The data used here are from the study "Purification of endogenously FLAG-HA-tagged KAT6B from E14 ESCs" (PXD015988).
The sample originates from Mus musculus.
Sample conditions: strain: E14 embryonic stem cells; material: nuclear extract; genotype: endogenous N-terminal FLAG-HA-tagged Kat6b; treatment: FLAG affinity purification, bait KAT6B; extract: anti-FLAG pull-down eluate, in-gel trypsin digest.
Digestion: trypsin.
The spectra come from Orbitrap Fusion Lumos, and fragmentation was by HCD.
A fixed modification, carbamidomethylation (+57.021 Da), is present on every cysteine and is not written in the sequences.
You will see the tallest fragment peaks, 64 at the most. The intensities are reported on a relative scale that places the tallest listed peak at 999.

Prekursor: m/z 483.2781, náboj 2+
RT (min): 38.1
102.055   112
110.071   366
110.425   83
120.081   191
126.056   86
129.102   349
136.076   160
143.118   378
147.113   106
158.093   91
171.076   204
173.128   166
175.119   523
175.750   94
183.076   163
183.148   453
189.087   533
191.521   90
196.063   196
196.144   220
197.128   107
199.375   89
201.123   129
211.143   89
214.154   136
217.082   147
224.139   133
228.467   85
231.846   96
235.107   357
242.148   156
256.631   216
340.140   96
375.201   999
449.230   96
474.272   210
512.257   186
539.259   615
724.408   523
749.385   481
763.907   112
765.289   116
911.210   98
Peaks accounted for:
102.055	imm E
110.071	imm H
158.093	y1-NH3
175.119	y1
214.154	a2
224.139	b2-H2O
242.148	b2
256.631	y4^2
375.201	y3
474.272	parent-H2O^2
512.257	y4
724.408	y6
Call: QLVIHAER
ID confidence: good
Other candidates: n/a
Modifications: none
Theoretical neutral mass: 964.5454 Da
Precursor error: -3.9 ppm
Share of listed intensity explained: 37%
Species: Mus musculus
Stretches of unproven order: Q1-L2, V3-I4, A6-E7